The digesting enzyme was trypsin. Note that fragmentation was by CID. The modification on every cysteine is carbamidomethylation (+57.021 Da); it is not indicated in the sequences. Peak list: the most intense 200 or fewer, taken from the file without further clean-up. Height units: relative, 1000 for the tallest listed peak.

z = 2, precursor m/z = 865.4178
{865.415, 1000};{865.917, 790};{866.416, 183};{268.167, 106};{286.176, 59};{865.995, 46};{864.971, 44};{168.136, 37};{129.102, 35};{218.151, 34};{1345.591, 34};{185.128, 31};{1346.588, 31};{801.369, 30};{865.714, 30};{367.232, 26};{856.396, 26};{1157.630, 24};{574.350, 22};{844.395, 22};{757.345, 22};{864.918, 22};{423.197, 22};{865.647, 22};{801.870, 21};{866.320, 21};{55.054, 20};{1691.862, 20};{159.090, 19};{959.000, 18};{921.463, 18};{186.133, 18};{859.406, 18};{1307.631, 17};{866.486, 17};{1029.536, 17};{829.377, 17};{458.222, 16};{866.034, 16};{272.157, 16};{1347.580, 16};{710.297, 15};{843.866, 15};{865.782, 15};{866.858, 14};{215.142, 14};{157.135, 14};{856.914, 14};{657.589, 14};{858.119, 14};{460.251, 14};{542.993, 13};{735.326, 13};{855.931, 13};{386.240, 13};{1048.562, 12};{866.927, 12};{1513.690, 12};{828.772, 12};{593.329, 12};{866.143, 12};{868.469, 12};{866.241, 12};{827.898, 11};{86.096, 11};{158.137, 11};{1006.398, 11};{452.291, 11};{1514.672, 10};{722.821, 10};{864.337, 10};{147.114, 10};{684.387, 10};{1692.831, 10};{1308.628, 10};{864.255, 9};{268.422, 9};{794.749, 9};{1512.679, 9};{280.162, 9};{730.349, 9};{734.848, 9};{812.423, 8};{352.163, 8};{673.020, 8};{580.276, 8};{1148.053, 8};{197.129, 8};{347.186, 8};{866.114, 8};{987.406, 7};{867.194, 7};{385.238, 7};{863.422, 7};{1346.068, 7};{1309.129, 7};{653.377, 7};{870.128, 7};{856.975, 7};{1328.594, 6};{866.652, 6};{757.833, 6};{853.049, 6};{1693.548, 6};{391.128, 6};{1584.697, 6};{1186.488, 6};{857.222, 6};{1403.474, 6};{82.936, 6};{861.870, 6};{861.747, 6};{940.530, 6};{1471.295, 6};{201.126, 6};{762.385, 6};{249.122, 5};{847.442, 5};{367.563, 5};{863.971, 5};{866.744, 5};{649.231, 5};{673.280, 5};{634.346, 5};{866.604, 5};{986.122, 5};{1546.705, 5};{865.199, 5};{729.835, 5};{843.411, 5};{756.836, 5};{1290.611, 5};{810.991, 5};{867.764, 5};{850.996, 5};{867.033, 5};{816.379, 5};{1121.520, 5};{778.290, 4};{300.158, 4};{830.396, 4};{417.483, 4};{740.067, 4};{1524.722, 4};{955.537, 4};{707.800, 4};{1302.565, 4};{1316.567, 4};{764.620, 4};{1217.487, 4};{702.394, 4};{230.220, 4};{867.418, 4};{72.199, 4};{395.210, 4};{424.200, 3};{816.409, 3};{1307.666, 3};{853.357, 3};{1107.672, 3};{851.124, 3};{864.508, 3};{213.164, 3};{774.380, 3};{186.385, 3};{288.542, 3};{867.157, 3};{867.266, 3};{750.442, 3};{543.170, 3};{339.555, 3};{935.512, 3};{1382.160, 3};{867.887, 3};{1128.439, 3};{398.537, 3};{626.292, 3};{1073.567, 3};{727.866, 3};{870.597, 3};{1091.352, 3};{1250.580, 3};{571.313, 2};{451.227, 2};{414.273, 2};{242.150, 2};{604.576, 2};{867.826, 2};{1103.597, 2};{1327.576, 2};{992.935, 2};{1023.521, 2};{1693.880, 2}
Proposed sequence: ALTVPELTQQMFDAK + a potassium ion in place of a proton (+37.956 Da) (site open)
P(correct): 90%
Observed mass: 1728.821 Da
Peak identities:
86.096	imm L/I
129.102	y1-H2O
147.114	y1
157.135	a2
185.128	b2
201.126	y2-NH3
218.151	y2
268.167	b3-H2O
286.176	b3
367.232	b4-H2O
385.238	b4
722.821	y12^2
762.385	b7
856.396	precursor-H2O^2
856.914	precursor-NH3^2
863.422	b8
865.415	precursor^2
1250.580	b11
1327.576	y11-H2O
1345.591	y11
1346.588	y11 isotope
1347.580	y11 2nd isotope
1512.679	b13
1513.690	b13 isotope